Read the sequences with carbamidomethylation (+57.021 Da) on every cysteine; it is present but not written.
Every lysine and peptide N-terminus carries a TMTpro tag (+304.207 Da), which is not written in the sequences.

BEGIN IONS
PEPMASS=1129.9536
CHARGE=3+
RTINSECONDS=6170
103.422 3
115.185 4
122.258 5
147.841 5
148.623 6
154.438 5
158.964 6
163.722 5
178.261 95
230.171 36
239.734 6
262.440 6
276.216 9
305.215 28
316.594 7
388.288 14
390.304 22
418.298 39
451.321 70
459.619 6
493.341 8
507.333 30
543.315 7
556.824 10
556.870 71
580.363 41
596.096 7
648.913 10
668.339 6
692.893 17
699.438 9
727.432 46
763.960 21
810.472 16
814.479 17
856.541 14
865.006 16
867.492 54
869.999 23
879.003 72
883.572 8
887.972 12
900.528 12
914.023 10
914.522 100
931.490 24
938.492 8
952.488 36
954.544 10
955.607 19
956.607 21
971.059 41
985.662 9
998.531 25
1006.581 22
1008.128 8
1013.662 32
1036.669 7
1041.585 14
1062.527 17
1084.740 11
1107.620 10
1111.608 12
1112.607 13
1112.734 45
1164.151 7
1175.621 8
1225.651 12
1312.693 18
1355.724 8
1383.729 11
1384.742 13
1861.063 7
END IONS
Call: IYKVPSTETEALASNLMGM(+15.99)FEK 0.98
PTMs: oxidation on M19 | Precursor mass error: +3.0 ppm | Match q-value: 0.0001 | Protein: Rab GDP dissociation inhibitor alpha (Gdi1, P50396) | Location: 116-137 | Taxon: Mus musculus
Fragment assignments: whole tag at 305.215, a(1) at 390.304, b(1) at 418.298, y(1) at 451.321, b(3)++ at 507.333, b(4)++ at 556.870, y(2) at 580.363, b(6)++ at 648.913, b(7)++ at 699.438, y(3) at 727.432, b(8)++ at 763.960, y(4)-CH4SO at 810.472, b(9)++ at 814.479, y(5)-CH4SO at 867.492, b(10)-H2O++ at 869.999, b(10)++ at 879.003, b(11)++ at 914.522, y(5) at 931.490, b(12)++ at 971.059, a(3) at 985.662, y(6)-CH4SO at 998.531, b(13)++ at 1006.581, b(3) at 1013.662, b(14)-NH3++ at 1041.585, y(6) at 1062.527, a(4) at 1084.740, y(7)-CH4SO at 1111.608, y(7)-CH4SO 13C at 1112.607, b(4) at 1112.734, y(7) at 1175.621, y(8)-CH4SO at 1225.651, y(9)-CH4SO at 1312.693, y(10)-CH4SO at 1383.729, y(10)-CH4SO 13C at 1384.742

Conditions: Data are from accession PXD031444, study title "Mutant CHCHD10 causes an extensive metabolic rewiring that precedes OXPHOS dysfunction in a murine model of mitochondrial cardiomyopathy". The sample derives from Mus musculus. The sample: material: heart. Proteins were digested with trypsin. The fragmentation method was HCD, and the measurements were made on Orbitrap Fusion Lumos.